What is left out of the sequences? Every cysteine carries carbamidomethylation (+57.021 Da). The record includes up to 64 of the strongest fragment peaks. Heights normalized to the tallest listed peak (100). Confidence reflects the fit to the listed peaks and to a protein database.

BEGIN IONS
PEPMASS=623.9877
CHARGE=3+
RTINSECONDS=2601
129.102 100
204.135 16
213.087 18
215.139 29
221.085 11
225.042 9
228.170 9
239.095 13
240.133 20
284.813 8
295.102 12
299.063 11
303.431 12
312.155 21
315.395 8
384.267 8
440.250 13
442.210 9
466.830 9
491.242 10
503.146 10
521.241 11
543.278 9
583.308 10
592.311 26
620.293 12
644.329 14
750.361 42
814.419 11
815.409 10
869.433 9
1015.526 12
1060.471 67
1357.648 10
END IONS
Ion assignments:
ion	m/z
y1-H2O	129.102
y10	1060.471
y14^2+	750.361
a2	215.139
int(PDV)	312.155
y2	204.135
y12^2+	644.329
int(KPDV)	440.250
y6	620.293
y15^2+	814.419
b5	583.308
y5	491.242
y15^3+	543.278
Potential peptides: {"LEKPDVKPEDVETGEGK": "90%"}
Modified residues: none
Chemical formula: C80H132N20O31
Mass error: +2.4 ppm
From protein: Rieske [2Fe-2S] oxygenase (BATR1942_02845, A0ABM5LUR7)
Protein's organism: Bacillus atrophaeus
Neutral mass: 1868.941 Da

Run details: The sample comes from Bacillus atrophaeus ATCC 9372. The peptides come from proteins digested with trypsin. The spectra were recorded on Q Exactive HF.